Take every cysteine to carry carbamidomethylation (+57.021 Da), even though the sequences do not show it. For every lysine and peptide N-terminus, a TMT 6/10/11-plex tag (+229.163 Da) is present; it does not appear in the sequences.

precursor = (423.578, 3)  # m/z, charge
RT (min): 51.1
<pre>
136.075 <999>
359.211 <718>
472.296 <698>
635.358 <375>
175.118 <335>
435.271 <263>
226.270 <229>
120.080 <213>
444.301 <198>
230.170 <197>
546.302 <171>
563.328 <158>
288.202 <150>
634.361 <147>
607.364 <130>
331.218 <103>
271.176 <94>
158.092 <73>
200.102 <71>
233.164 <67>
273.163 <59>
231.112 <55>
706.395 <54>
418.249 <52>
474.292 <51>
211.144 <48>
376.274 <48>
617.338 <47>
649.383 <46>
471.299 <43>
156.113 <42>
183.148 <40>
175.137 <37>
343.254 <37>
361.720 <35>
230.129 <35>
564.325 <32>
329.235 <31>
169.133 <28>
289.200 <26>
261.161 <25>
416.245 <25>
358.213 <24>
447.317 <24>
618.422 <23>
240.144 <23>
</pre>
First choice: ELYAQFLR [very strong]
Modified residues: only the fixed ones; Calculated mass: 1267.7128 Da; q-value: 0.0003; Taxon: Homo sapiens; Neutral mass: 1267.712 Da
Marked peaks:
120.08 immonium F
136.08 immonium Y
158.09 y1-NH3
175.12 y1
200.10 int(AQ)
230.17 intact tag
233.16 int(FL-CO)
261.16 int(FL)
271.18 y2-NH3
288.20 y2
331.22 a1
359.21 b1
435.27 y3
444.30 a2
472.30 b2
546.30 y4-NH3
563.33 y4
607.36 a3
634.36 y5
635.36 b3
706.40 b4

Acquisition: The material is from Homo sapiens. Digestion protease: trypsin. How were the spectra acquired? On Orbitrap Fusion, using HCD.